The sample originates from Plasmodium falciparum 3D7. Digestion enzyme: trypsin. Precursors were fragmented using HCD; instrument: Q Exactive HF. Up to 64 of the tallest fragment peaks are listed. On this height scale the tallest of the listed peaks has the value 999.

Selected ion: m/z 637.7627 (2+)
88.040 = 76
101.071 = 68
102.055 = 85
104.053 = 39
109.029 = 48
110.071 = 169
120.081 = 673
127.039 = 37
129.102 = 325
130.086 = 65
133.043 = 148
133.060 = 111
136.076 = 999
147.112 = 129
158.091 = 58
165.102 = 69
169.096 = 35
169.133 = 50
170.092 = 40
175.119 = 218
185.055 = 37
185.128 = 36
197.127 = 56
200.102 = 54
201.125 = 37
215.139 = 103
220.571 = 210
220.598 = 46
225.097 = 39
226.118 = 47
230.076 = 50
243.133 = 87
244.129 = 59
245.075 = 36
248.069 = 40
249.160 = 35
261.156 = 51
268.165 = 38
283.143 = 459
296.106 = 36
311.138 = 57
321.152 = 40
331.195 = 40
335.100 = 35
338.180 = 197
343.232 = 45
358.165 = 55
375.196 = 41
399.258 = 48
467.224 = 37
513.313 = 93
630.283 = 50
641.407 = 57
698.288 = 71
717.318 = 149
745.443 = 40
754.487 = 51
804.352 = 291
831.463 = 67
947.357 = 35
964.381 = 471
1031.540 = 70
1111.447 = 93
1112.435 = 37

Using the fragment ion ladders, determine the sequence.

From precursor m/z 637.7627 and charge 2+, the neutral mass comes to 1273.511 Da.

y ions read from the C-terminal end; the starting point is water plus a proton (19.018):
y1 175.119: +156.101 = R
y2 338.180: +163.061 = Y
y3 467.224: +129.044 = E
y4 630.283: +163.059 = Y
y5 717.318: +87.035 = S
y6 804.352: +87.034 = S
y7 964.381: +160.029 = C(+57.02)
y8 1111.447: +147.066 = F
What remains between the final y ion and the whole peptide (MH+)? 163.07 = Y

The match is YFC[+57.0215]SSYEYR (calculated mass 1273.507 Da).

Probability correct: 0.99
Assignments: 175.119 y_1; 338.180 y_2; 467.224 y_3; 630.283 y_4; 717.318 y_5; 804.352 y_6; 964.381 y_7; 1111.447 y_8; 311.138 b_2; 158.091 y_1-NH3; 321.152 y_2-NH3; 947.357 y_7-NH3; 283.143 a_2; 248.069 internal C[+57.0215]S; 335.100 internal C[+57.0215]SS; 102.055 imm E; 120.081 imm F; 133.043 imm C(cam); 136.076 imm Y